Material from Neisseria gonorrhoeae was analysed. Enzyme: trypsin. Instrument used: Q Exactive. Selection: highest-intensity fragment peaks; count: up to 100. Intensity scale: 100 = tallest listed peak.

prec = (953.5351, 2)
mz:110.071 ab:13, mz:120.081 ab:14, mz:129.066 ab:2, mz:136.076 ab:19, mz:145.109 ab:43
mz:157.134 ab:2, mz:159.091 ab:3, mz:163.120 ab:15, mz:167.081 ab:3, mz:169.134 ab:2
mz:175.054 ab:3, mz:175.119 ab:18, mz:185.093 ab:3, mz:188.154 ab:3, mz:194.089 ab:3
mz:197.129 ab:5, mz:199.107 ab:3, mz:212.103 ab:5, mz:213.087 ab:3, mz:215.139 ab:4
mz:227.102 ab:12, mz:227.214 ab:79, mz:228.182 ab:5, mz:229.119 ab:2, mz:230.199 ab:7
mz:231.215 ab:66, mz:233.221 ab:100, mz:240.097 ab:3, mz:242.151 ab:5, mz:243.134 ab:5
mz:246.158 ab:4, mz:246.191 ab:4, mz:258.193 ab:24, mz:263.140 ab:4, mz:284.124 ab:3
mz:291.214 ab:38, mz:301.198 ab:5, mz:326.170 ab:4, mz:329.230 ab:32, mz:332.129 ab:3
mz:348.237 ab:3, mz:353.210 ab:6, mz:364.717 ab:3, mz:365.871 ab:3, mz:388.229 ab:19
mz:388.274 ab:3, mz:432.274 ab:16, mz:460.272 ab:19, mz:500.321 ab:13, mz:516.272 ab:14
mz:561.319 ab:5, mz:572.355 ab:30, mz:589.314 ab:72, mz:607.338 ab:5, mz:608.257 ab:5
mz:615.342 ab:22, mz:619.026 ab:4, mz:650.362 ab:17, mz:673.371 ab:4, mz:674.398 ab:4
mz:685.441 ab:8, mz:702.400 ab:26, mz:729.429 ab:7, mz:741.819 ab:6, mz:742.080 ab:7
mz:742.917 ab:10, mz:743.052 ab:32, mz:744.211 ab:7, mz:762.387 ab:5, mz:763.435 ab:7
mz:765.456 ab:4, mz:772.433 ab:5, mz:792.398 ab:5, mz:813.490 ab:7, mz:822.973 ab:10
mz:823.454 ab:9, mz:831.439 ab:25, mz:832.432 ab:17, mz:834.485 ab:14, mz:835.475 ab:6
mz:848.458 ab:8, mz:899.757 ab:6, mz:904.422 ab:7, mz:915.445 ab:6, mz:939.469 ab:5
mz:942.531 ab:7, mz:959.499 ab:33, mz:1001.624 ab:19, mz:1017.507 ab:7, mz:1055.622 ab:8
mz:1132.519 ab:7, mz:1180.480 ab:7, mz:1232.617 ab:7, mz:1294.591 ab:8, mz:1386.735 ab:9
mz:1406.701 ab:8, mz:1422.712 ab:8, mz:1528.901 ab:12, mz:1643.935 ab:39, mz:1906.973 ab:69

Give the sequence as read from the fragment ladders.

The 2+ precursor ion, m/z 953.5351, has neutral mass 1905.056 Da.

With water plus a proton (19.018) as the starting point, the y ladder from the C-terminus reads:
y2 263.140: +244.122 = perhaps F + P, or L/I + M (order unknown)
y4 650.362: +387.222 = perhaps D + K(+144.10) (order unknown)
y6 834.485: +184.123 = perhaps A + L/I (order unknown)
MH+ minus the last y ion: 1071.58 = a gap that this step does not resolve

b-ion ladder, read starting at the N-terminus, from a single proton (1.007):
b1 258.193: +257.186 = L/I with the terminal +144.10
b2 329.230: +71.037 = A
b3 460.272: +131.042 = M
b4 589.314: +129.042 = E
b5 702.400: +113.086 = L/I
b6 831.439: +129.039 = E
b7 959.499: +128.060 = Q
b? 1528.901: +569.402 = a gap that this step does not resolve
b? 1643.935: +115.034 = D
End of the b ladder to MH+ - H2O: 244.12 = perhaps F + P, or L/I + M (order unknown)

From b 959.499, y 834.485 and the neutral mass: 113.09 = L/I
From b 1528.901, y 650.362 and the neutral mass: 272.19 = K(+144.10)

So far the sequence reads (+144.10)-LAMELEQL<gap 184.123>K(+144.10)D<gap 244.122>, with masses in place of the unread parts. L = Leu or Ile.

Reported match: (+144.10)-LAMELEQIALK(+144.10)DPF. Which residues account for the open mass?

AL accounts for the 184.123 gap (calc. 184.121).
PF accounts for the 244.122 gap (calc. 244.121).
Whole peptide: calculated 1905.053 Da, measured 1905.056.

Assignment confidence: very high, 99%
Ion assignments: 263.140 = y2+ | 650.362 = y4+ | 834.485 = y6+ | 258.193 = b1+ | 329.230 = b2+ | 460.272 = b3+ | 589.314 = b4+ | 702.400 = b5+ | 831.439 = b6+ | 959.499 = b7+ | 1528.901 = b11+ | 1643.935 = b12+ | 230.199 = a1+ | 432.274 = a3+ | 561.319 = a4+ | 332.129 = internal AME | 572.355 = internal ALK(+144.10)D | 120.081 = immonium F | 145.109 = tag ion